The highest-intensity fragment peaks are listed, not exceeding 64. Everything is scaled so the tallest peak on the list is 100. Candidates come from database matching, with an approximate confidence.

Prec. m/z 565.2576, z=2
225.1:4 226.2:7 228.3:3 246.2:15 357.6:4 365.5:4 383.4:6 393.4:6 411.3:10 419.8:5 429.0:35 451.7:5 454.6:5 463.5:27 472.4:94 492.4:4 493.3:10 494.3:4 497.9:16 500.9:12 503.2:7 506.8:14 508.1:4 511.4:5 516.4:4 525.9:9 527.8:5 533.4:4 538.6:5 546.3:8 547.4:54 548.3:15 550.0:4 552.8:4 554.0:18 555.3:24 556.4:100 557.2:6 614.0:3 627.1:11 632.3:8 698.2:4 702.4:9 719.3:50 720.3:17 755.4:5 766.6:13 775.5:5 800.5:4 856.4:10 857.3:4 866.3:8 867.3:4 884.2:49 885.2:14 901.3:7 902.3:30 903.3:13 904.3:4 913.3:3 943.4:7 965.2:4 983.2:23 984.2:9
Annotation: prec-H2O++ (556.4), y8++ (472.4), y6+ (719.3), b8+ (884.2), y7++ (429.0), b9+ (983.2), y6+ M+1 (720.3), b5+ (497.9), y2+ (246.2), b8+ M+1 (885.2), b6+ (627.1), b4+ (411.3), y7+ (856.4), b9+ M+1 (984.2), y5+ (632.3), b8-H2O+ (866.3), y4+ (503.2), y8+ (943.4), b7+ (755.4), b9-H2O+ (965.2), y7+ M+1 (857.3)
ID: GESHSEQEVK
Match confidence: 0.99
Mods: none
Formula: C45H72N14O20
Error: -3.6 ppm
Matched intensity: 56%
Cleavages seen: 8 of 9
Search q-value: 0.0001
Species: Bemisia tabaci
Neutral mass: 1128.501 Da
Stretches of unproven order: G1-E2

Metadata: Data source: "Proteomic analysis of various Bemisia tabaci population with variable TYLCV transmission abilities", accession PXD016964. Sample from Bemisia tabaci. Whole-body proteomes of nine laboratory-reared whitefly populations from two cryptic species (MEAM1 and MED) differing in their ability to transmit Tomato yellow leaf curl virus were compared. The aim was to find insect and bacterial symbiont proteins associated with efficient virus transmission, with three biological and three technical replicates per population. Sample details: material: whole adult insects; medium: cotton seedlings. Cleavage enzyme: trypsin. Spectrometer: LTQ Orbitrap Velos. Fragment m/z values are accurate only to about 0.5.